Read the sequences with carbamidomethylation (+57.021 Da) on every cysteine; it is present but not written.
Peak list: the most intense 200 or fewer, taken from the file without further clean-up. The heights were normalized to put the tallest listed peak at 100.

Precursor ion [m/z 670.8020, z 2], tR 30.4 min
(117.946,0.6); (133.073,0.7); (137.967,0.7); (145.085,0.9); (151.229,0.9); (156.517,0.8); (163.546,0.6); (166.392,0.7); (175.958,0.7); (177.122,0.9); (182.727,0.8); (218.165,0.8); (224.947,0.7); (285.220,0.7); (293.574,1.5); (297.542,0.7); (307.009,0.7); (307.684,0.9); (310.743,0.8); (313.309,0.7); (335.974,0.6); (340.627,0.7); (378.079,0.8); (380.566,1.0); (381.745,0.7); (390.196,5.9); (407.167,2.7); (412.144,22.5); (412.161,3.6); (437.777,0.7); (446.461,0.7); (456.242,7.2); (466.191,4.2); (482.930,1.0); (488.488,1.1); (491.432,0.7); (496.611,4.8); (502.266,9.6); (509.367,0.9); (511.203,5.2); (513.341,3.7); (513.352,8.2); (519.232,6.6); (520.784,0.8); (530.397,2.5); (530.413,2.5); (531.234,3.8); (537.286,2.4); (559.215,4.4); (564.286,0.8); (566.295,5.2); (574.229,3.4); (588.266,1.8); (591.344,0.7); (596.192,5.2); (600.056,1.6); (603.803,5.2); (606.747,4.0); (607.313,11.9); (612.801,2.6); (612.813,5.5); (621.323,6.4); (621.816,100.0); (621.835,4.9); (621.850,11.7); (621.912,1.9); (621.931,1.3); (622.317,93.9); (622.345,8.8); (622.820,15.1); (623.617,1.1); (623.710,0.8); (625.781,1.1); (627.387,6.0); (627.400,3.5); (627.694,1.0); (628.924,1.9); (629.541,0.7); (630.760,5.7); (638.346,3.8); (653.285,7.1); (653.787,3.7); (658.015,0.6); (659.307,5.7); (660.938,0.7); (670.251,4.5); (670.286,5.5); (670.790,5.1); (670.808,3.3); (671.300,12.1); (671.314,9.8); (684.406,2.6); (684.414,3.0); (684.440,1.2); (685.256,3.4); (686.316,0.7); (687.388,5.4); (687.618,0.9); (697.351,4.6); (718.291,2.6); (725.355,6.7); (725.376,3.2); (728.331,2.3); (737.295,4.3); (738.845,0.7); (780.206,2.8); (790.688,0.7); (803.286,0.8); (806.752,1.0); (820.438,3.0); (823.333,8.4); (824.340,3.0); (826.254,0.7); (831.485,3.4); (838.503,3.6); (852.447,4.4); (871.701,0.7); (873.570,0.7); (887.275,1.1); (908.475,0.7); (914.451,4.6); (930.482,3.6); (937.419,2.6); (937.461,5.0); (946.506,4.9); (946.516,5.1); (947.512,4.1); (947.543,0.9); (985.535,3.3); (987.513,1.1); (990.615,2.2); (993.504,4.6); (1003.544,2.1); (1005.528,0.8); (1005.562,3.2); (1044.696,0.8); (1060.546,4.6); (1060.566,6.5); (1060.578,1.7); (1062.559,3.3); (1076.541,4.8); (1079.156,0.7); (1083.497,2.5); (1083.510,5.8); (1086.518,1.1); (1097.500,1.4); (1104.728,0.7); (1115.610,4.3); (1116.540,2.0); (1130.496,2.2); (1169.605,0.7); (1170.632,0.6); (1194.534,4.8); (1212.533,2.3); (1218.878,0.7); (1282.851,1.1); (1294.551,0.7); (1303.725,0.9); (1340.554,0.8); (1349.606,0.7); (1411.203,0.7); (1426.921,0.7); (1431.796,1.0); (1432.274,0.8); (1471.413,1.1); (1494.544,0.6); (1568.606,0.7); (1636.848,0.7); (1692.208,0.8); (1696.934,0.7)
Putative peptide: (ac)-S(ph)AGGDFGNPLRK
Est. probability: 99%
Other contenders: nothing close
Modifications: acetylation on the N-terminus and phosphorylation on S1; Molecular formula: C54H86N17O21P; Calculated mass: 1339.5922 Da; Backbone bonds with an ion: 8 of 11; Order taken from the database: P9-K12
Fragment matches: 513.352 y4, 627.400 y5 +N, 684.414 y6 +G, 831.485 y7 +F, 946.506 y8 +D, 1003.544 y9 +G, 502.266 y9^2, 1060.546 y10 +G, 566.295 y11^2 +A, 985.535 y9-H2O, 412.144 b5-H3PO4, 559.215 b6-H3PO4, 621.816 precursor-H3PO4^2, 947.512 y8+i

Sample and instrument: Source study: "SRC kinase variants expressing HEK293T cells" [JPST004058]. The origin of the sample is Homo sapiens. Sample details: strain: HEK293T; material: cell lysate; extract: TiO2 phosphopeptide enrichment. Proteins were proteolysed with trypsin.